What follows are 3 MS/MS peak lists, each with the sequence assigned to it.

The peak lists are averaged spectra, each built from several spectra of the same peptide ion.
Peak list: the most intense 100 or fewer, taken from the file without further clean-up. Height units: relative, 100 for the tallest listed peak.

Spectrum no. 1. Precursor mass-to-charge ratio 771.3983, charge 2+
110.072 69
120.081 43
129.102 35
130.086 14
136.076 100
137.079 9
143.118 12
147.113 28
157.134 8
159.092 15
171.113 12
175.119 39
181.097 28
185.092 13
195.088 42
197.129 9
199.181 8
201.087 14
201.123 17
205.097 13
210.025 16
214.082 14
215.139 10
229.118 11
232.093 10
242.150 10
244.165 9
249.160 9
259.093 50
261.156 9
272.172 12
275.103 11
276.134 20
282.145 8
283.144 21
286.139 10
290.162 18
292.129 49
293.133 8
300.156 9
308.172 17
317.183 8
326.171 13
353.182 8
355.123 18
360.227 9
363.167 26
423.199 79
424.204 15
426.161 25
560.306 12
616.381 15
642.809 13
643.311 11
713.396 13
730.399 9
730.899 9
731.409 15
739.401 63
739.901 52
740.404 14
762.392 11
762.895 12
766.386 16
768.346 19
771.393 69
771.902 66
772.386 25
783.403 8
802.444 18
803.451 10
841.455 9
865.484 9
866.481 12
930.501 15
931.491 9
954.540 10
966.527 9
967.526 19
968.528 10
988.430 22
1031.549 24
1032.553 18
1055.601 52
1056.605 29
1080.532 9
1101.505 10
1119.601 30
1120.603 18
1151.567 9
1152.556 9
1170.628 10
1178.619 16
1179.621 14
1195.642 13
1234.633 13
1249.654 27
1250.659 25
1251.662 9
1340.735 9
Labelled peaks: 175.119 -> y1 +R, 1119.601 -> y10, 560.306 -> y10(2+), 1234.633 -> y11 +D, 195.088 -> b2 +HG, 308.172 -> b3 +L, 423.199 -> b4 +D, 1055.601 -> y10-CH4SO, 1170.628 -> y11-CH4SO, 1340.735 -> y13-CH4SO, 290.162 -> b3-H2O, 739.401 -> precursor-CH4SO(2+), 762.392 -> precursor-H2O(2+), 762.895 -> precursor-NH3(2+), 771.393 -> precursor(2+), 286.139 -> internal-GLD, 326.171 -> internal-LDP, 110.072 -> imm H, 120.081 -> imm F, 424.204 -> b4 iso1, 739.901 -> precursor-CH4SO(2+) iso1, 740.404 -> precursor-CH4SO(2+) iso2, 771.902 -> precursor(2+) iso1, 1056.605 -> y10-CH4SO iso1, 1120.603 -> y10 iso1
Suggested sequence: HGLDPAQM[Oxidation]ALAFVR
Chance of being right: 90%
Bonds covered: 4 of 13
Order not shown by the fragments: H1-G2, P5-V13

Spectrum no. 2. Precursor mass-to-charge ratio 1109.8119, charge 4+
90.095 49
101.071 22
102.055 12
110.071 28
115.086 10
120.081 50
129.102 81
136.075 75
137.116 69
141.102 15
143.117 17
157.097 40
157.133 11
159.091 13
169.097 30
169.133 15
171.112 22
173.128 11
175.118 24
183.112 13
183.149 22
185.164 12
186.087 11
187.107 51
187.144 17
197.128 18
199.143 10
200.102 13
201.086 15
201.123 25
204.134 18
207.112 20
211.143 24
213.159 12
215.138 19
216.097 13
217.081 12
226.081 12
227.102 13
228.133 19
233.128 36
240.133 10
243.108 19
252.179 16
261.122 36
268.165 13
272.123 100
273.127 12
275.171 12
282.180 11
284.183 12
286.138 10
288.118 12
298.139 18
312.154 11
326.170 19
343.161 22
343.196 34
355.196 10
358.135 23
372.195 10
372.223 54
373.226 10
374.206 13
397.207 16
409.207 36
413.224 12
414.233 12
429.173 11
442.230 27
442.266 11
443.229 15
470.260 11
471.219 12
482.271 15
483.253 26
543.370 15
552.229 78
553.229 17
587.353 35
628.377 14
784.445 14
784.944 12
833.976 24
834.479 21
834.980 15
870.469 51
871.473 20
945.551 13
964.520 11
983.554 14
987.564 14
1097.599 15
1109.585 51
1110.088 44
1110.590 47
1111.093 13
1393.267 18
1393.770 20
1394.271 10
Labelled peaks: 204.134 -> y2 +GK, 275.171 -> y3 +A, 372.223 -> y4 +P, 628.377 -> y6 +KQ, 945.551 -> y9 +GFL, 157.097 -> b2 +GV, 272.123 -> b3 +D, 470.260 -> b5 +VV, 187.107 -> y2-NH3, 355.196 -> y4-NH3, 483.253 -> y5-NH3, 129.102 -> a2, 442.266 -> a5, 200.102 -> internal-AAG, 288.118 -> internal-ASE, 101.071 -> imm Q, 102.055 -> imm E, 120.081 -> imm F, 136.075 -> imm Y, 273.127 -> b3 iso1, 373.226 -> y4 iso1
Suggested sequence: GVDVVAYAN[Deamidated]QDLVYSDLAAGRLDAALQDEVAASEGFLKQPAGK
Chance of being right: 90%
Bonds covered: 8 of 42
Order not shown by the fragments: G1-V2, A6-E34, G35-L37, K38-Q39, G42-K43

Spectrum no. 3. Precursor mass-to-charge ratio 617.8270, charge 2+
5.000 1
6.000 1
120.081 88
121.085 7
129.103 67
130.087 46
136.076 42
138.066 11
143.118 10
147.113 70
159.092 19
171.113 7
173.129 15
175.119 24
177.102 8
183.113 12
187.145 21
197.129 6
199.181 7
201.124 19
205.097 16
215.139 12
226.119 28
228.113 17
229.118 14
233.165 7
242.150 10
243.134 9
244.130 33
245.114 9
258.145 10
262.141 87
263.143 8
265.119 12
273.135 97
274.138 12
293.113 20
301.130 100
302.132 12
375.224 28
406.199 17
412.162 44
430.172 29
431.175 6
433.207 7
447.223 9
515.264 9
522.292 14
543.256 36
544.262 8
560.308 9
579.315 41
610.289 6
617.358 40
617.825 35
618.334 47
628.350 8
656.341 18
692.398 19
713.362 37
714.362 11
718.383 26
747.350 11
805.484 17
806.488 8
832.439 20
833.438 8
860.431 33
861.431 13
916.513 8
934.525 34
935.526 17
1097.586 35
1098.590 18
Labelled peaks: 147.113 -> y1 +K, 262.141 -> y2 +D, 375.224 -> y3 +I, 522.292 -> y4 +F, 579.315 -> y5 +G, 692.398 -> y6 +I, 805.484 -> y7 +L, 934.525 -> y8 +E, 1097.586 -> y9 +Y, 301.130 -> b2 +HY, 430.172 -> b3 +E, 543.256 -> b4 +L, 656.341 -> b5 +I, 713.362 -> b6 +G, 860.431 -> b7 +F, 129.103 -> y1-H2O, 130.087 -> y1-NH3, 244.130 -> y2-H2O, 245.114 -> y2-NH3, 916.513 -> y8-H2O, 412.162 -> b3-H2O, 273.135 -> a2, 515.264 -> a4, 628.350 -> a5, 832.439 -> a7, 617.825 -> precursor(2+), 143.118 -> internal-IG-CO, 171.113 -> internal-IG, 177.102 -> internal-GF-CO, 201.124 -> internal-ID-CO, 205.097 -> internal-GF, 215.139 -> internal-EL-CO, 229.118 -> internal-ID, 243.134 -> internal-EL, 265.119 -> internal-YE-CO, 293.113 -> internal-YE, 406.199 -> internal-YEL, 433.207 -> internal-GFID, 120.081 -> imm F, 136.076 -> imm Y, 121.085 -> imm F iso1, 263.143 -> y2 iso1, 274.138 -> a2 iso1, 302.132 -> b2 iso1, 431.175 -> b3 iso1, 544.262 -> b4 iso1, 618.334 -> precursor(2+) iso1, 714.362 -> b6 iso1, 806.488 -> y7 iso1, 833.438 -> a7 iso1, 861.431 -> b7 iso1, 935.526 -> y8 iso1, 1098.590 -> y9 iso1
Suggested sequence: HYELIGFIDK
Chance of being right: 99%
Bonds covered: 9 of 9
Order not shown by the fragments: none

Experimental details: organism=Escherichia coli. Fragmentation method: HCD.